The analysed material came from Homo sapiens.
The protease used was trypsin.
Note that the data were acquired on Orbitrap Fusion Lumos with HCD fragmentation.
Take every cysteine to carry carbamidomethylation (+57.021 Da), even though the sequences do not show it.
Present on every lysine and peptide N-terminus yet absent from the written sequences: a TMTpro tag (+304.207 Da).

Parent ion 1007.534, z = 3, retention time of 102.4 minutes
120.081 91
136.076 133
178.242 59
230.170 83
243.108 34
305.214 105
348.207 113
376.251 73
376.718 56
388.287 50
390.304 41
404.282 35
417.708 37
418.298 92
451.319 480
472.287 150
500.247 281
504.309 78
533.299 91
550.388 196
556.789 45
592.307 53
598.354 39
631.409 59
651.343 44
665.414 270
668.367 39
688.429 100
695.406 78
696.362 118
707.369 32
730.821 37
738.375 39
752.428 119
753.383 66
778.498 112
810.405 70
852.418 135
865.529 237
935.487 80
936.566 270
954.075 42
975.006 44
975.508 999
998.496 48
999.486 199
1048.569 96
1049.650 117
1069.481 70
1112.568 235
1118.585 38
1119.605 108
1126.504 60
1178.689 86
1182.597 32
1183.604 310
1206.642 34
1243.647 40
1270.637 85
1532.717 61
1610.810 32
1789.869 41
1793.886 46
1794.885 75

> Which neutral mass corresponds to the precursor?
3019.580 Da, from (m/z − 1.00728) × 3.

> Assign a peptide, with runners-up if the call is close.
AQM(+15.99)SNFLASTTNQQEIASLDVK
ID confidence: near certain

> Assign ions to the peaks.
451.319,y(1)
1183.604,b(8)
936.566,y(6)
665.414,y(3)
865.529,y(5)
1112.568,b(7)
999.486,b(6)
550.388,y(2)
852.418,b(5)
1049.650,y(7)
778.498,y(4)
1119.605,b(8)-CH4SO
305.214,cleaved tag
1048.569,b(7)-CH4SO
120.081,immonium F
1178.689,y(8)
1270.637,b(9)
935.487,b(6)-CH4SO
504.309,b(2)
376.251,b(1)
651.343,b(3)
738.375,b(4)
243.108,int NQ
1206.642,b(9)-CH4SO

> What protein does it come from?
SWI/SNF-related matrix-associated actin-dependent regulator of chromatin subfamily D member 2 (SMARCD2, Q92925), residues 418 to 439.

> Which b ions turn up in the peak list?
b1, b2, b3, b4, b5, b6, b7, b8 and b9.

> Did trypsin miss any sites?
No site was missed.

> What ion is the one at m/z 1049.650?
The peak at m/z 1049.650 is the ion y(7), which here means the last 7 residues (IASLDVK), charge 1+.